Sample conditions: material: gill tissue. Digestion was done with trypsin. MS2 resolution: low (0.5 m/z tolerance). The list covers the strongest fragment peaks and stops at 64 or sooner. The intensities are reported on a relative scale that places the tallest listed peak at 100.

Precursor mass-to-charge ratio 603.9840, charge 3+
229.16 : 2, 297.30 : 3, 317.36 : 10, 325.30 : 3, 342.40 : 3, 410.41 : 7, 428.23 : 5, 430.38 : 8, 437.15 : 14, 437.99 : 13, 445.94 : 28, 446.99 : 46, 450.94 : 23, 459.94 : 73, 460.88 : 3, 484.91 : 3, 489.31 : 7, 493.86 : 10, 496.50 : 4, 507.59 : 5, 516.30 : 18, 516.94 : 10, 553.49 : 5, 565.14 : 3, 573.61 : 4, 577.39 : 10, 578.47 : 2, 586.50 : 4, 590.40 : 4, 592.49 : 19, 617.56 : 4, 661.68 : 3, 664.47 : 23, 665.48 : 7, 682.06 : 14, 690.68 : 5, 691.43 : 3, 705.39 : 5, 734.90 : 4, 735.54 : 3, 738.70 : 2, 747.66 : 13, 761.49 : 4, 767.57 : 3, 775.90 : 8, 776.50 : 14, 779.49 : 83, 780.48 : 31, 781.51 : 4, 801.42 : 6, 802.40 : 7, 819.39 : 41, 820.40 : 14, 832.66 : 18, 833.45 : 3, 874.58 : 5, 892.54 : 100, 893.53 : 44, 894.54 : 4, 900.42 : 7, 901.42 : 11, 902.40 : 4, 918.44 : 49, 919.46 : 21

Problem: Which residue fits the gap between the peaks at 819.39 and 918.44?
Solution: The distance between the peaks is 99.05, which fits the residue mass of valine (V), 99.07.

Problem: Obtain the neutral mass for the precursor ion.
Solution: Subtract 1.00728 from the m/z and multiply the result by 3: 1808.930 Da.

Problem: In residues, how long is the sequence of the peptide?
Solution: 17 amino acid residues.

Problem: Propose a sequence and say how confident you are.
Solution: QGGVFTDNVIDSFIGLK
Estimated probability: 99%
Runners-up: nothing close

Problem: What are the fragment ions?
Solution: y3 +GLK at 317.36 | y4 +I at 430.38 | y5 +F at 577.39 | y6 +S at 664.47 | y7 +D at 779.49 | y8 +I at 892.54 | y8^2+ at 446.99 | y9^2+ +V at 496.50 | y10^2+ +N at 553.49 | y13^2+ +FTD at 734.90 | b5 at 489.31 | b6 +T at 590.40 | b7 +D at 705.39 | b8 +N at 819.39 | b9 +V at 918.44 | b9^2+ at 459.94 | b10^2+ +I at 516.30 | b14^2+ at 747.66 | y7-18 at 761.49 | b8-18 at 801.42 | b8-17 at 802.40 | b9-18 at 900.42 | b9-17 at 901.42 | b9-18^2+ at 450.94 | b13-18^2+ at 682.06 | b16^2+ or y16-18^2+ at 832.66 | y5 M+1 at 578.47 | y6 M+1 at 665.48 | y7 M+1 at 780.48 | b8 M+1 at 820.40 | y8 M+1 at 893.53 | b9-17 M+1 at 902.40 | b9 M+1 at 919.46

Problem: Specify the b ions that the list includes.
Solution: b5, b6, b7, b8, b9, b10 and b14.

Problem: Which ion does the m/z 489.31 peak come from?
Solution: The peak at m/z 489.31 is assigned to b5, which represents the first 5 residues (QGGVF), charge 1+.

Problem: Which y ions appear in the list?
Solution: y3, y4, y5, y6, y7, y8, y9, y10 and y13.